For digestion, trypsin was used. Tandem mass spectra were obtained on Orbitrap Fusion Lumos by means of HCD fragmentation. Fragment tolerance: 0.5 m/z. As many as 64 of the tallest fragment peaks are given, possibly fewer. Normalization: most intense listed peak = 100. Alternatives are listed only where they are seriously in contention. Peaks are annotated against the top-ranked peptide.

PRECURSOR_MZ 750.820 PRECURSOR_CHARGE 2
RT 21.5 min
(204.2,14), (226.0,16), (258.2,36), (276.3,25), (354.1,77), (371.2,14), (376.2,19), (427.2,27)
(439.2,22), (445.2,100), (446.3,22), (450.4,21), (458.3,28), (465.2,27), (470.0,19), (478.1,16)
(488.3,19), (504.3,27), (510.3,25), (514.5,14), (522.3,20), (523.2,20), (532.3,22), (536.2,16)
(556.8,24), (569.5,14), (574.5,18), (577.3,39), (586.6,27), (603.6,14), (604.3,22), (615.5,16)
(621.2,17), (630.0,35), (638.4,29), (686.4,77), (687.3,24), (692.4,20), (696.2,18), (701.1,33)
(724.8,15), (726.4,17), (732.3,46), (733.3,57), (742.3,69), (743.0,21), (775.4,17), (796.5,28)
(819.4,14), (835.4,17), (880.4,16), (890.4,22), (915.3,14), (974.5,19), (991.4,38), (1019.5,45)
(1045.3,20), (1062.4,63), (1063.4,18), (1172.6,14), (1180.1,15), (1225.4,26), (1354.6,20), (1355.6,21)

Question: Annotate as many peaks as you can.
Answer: y2 +EK at 276.3 | y3 +Y at 439.2 | y4 +A at 510.3 | y5 +Q at 638.4 | y6 +H at 775.4 | y7 +D at 890.4 | y8 +E at 1019.5 | y9++ +Q at 574.5 | b2 +(pyro)-QN at 226.0 | b3 +Q at 354.1 | b6 +QED at 726.4 | b8 +HQ at 991.4 | b9 +A at 1062.4 | b10 +Y at 1225.4 | b11 +E at 1354.6 | y2-H2O at 258.2 | b4-NH3 at 465.2 | a7 at 835.4 | b9 isotope at 1063.4

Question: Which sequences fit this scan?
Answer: (pyro)-QNQQEDHQAYEK
Reliability: 0.99